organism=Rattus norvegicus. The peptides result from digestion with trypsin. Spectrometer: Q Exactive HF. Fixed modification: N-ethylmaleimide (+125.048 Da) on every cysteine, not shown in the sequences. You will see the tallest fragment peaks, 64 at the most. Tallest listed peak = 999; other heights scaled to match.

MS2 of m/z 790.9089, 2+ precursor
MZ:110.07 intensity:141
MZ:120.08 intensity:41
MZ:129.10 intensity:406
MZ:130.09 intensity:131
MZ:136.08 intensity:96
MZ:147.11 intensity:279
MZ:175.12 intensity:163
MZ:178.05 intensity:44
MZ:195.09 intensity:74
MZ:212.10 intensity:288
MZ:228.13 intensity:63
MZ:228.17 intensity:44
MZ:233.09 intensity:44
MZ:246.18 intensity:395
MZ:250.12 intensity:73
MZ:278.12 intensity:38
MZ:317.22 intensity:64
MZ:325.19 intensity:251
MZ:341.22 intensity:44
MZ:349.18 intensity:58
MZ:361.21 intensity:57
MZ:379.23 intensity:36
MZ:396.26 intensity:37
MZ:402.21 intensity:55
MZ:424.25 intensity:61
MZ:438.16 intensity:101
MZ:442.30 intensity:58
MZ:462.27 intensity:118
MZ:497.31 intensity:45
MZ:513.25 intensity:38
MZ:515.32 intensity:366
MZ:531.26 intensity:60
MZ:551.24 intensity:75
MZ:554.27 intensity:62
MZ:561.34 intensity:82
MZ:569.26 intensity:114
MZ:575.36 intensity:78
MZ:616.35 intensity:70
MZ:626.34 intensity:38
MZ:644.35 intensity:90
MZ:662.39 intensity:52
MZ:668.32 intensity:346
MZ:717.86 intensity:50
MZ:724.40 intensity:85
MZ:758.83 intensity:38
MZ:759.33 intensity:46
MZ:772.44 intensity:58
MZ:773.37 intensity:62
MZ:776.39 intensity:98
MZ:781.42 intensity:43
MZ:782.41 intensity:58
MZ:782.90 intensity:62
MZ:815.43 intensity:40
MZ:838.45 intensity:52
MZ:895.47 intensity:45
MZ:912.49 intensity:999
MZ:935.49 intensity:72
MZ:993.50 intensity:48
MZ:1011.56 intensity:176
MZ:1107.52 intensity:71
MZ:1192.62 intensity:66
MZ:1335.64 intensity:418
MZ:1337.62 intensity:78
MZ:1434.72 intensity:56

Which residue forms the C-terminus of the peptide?
Lysine, symbol K.

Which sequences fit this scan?
#1 MEKDRFSVNLDVK: 99%

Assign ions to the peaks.
  120.08 Imm-F
  129.10 y1-18
  130.09 y1-17
  147.11 y1
  228.17 y2-18
  233.09 a2
  246.18 y2
  361.21 y3
  554.27 b9^2
  668.32 b11^2
  717.86 b12^2
  1107.52 b9
  1335.64 b11
  1434.72 b12

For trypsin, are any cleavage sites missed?
2 in total, after K3 and R5.